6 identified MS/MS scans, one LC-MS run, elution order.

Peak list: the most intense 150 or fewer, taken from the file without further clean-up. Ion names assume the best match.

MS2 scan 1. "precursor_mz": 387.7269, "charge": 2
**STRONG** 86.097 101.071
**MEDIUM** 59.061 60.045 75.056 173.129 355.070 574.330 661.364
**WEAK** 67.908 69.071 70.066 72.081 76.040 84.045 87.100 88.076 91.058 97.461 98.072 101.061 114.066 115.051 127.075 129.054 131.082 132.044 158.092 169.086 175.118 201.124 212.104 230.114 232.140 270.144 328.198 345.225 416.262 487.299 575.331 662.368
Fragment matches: y1 +R 175.118 | y2 +G 232.140 | y3 +L 345.225 | y4 +A 416.262 | y5 +A 487.299 | y6 +S 574.330 | y7 +S 661.364 | b2 +IS 201.124 | y1-NH3 158.092 | y3-NH3 328.198 | b3-H2O 270.144 | a2 173.129 | internal SAA-H2O 212.104 | internal SAA 230.114 | imm. S 60.045 | imm. L/I 86.097 | imm. L/I 13C 87.100 | y6 13C 575.331 | y7 13C 662.368
ID: ISSAALGR
Probability correct: 99%
PTMs: none | Formula: C32H59N11O11 | Calculated mass: 773.4396 Da | From protein: Chalcone-flavonone isomerase family protein (CHLRE_12g517100v5, A0A2K3D3T8) | Organism: Chlamydomonas reinhardtii

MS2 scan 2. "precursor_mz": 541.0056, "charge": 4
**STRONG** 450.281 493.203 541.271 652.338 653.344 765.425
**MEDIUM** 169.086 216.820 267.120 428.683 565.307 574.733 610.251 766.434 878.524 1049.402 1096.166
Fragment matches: y3 +FRK 450.281 | y4 +D 565.307 | y5 +S 652.338 | y6 +L 765.425 | b9 1049.402 | y5 13C 653.344 | y6 13C 766.434
ID: M(ox)ATYHANDEYALLSDFRK
Probability correct: 90%
PTMs: oxidation on M1 | Formula: C95H141N25O31S | Calculated mass: 2159.9946 Da | From protein: Peptidase M20 dimerisation domain-containing protein (CHLRE_02g105500v5, A8I459) | Organism: Chlamydomonas reinhardtii

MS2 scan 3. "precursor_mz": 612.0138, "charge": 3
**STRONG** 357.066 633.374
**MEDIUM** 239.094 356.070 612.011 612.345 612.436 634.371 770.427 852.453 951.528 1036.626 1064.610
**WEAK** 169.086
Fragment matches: y5 633.374 | y6 +H 770.427 | b8 852.453 | b9 +V 951.528 | b10 +L 1064.610
ID: GVRPAEELVLHPFLTR
Probability correct: 90%
PTMs: none | Formula: C84H136N24O22 | Calculated mass: 1833.0261 Da | From protein: Protein kinase domain-containing protein (CHLRE_03g204300v5, A0A2K3DZ53) | Organism: Chlamydomonas reinhardtii

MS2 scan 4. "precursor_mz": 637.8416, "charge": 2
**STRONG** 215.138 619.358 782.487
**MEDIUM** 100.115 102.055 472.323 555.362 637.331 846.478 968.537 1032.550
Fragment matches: y4 472.323 | y5 +M(ox) 619.358 | y8 +GAV 846.478 | y10 +GE 1032.550 | y5-CH4SO 555.362 | y8-CH4SO 782.487 | a1 102.055 | a2 215.138
ID: ELGEGAVM(ox)ALLR
Probability correct: 90%
PTMs: oxidation on M8 | Formula: C54H95N15O18S | Calculated mass: 1273.6700 Da | From protein: Endonuclease/exonuclease/phosphatase domain-containing protein (CHLRE_01g018850v5, A0A2K3E5X8) | Organism: Chlamydomonas reinhardtii

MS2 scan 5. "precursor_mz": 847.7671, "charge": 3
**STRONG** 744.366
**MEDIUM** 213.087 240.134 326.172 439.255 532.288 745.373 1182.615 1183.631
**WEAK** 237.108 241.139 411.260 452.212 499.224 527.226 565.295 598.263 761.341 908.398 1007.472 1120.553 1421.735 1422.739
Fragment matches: y5 532.288 | y7 +PD 744.366 | y11 1182.615 | y14 +PAA 1421.735 | b8 761.341 | b9 +F 908.398 | b10 +V 1007.472 | b11 +I 1120.553 | b3-H2O 240.134 | internal PD 213.087 | internal PDL 326.172 | internal PDLI 439.255 | internal PAAPD 452.212 | internal PDGAW 527.226 | internal PAAPDL 565.295 | internal PDGAWA 598.263 | b3-H2O 13C 241.139 | y7 13C 745.373 | y14 13C 1422.739
ID: AVSTDAESFVIPAAPDLIPDGAWAK
Probability correct: 90%
PTMs: none | Formula: C116H177N27O37 | Calculated mass: 2540.2799 Da | From protein: Arginine biosynthesis bifunctional protein ArgJ, chloroplastic (CHLRE_16g694850v5, A0A2K3CSB8) | Organism: Chlamydomonas reinhardtii

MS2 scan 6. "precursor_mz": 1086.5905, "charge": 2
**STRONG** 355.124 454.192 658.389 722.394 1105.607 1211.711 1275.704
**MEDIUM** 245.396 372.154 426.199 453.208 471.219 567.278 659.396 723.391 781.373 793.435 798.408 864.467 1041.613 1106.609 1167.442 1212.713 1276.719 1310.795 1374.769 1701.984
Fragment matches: y6 722.394 | y7 +A 793.435 | y8 +A 864.467 | y11 +GAI 1105.607 | y13 +GL 1275.704 | y14 +V 1374.769 | y17 +IDV 1701.984 | b3 +QQD 372.154 | b4 +V 471.219 | b7 +IDV 798.408 | y11-CH4SO 1041.613 | y13-CH4SO 1211.711 | y14-CH4SO 1310.795 | b3-NH3 355.124 | b4-H2O 453.208 | b4-NH3 454.192 | b5-NH3 567.278 | b7-NH3 781.373 | y6 13C 723.391 | y11 13C 1106.609 | y13-CH4SO 13C 1212.713
ID: QQDVIDVVGLGAIAAPM(ox)FALK
Probability correct: 90%
PTMs: oxidation on M17 | Formula: C98H162N24O29S | Calculated mass: 2171.1660 Da | From protein: 2-hydroxy-3-oxopropionate reductase (CHLRE_06g278148v5, A0A2K3DP15) | Organism: Chlamydomonas reinhardtii

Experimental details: Source species: Chlamydomonas reinhardtii. Recorded for this sample: material: soluble secretome of mating gametes; extract: SDS-PAGE gel slice, tryptic digest. The peptides result from digestion with trypsin. Instrument of acquisition: Orbitrap Fusion.